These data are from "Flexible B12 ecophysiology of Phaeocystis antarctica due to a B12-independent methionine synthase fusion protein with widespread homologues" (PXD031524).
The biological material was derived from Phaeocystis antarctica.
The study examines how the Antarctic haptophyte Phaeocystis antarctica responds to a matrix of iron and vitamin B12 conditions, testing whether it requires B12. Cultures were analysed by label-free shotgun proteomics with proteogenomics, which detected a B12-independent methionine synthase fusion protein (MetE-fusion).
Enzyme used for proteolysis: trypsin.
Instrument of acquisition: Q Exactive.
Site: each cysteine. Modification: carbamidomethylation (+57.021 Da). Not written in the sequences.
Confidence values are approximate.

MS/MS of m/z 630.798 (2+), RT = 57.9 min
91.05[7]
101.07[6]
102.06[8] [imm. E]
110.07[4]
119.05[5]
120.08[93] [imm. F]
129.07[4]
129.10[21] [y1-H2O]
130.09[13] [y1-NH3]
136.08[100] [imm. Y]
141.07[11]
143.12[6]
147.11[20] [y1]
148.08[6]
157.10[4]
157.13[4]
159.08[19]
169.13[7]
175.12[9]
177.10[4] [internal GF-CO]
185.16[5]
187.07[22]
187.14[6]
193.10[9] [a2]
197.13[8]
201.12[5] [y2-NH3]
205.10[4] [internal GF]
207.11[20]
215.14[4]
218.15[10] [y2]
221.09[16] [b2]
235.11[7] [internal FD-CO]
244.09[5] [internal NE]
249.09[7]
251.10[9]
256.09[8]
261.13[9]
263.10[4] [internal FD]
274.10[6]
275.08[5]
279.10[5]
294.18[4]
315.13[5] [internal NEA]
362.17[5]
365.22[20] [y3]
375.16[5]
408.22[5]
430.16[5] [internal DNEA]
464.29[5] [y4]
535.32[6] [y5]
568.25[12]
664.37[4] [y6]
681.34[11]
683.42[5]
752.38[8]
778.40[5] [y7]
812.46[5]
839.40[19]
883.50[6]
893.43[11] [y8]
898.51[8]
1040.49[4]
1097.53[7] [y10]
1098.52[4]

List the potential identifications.
YGFDNEAVFAK
Confidence: confident
Runners-up: none

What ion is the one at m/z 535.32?
At m/z 535.32: y5, corresponding to the last 5 residues (AVFAK), charge 1+.